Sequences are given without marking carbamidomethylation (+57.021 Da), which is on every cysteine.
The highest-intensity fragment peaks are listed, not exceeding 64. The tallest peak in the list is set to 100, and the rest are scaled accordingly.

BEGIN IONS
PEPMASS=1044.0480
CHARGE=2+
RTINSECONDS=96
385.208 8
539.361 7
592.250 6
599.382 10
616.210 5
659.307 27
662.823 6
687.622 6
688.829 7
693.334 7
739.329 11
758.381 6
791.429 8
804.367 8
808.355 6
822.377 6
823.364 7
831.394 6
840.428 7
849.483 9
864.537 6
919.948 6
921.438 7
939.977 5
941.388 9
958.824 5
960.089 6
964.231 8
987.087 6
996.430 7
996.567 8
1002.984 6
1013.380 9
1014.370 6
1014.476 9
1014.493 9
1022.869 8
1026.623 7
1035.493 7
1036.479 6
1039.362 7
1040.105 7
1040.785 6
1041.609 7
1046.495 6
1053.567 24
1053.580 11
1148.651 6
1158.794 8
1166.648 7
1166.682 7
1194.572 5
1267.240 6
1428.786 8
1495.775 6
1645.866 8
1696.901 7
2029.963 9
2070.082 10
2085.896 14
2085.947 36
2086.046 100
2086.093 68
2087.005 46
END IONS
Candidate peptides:
  LMDEGIYVIGFFYPVVPK: 90%
Elemental formula: C103H151N19O25S; Precursor error: -1.7 ppm; Explained intensity: 15%; From protein: 2-amino-3-ketobutyrate coenzyme A ligase (kbl, A0A3M7TGQ2); Organism: Chryseobacterium nematophagum; Measured neutral mass: 2086.081 Da
Annotation: 539.361 is y5, 849.483 is y7, 996.567 is y8, 1053.580 is y9, 1166.648 is y10, 1428.786 is y12, 659.307 is b6, 822.377 is b7, 921.438 is b8, 791.429 is y14-NH3 2+, 804.367 is b7-H2O

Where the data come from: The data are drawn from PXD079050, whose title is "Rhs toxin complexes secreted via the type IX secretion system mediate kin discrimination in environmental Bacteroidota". The analysed material came from Chryseobacterium nematophagum. Experimental condition: material: culture supernatant (secreted proteins); time: overnight culture; extract: TCA precipitation. The digest was prepared with trypsin. Source instrument: timsTOF HT.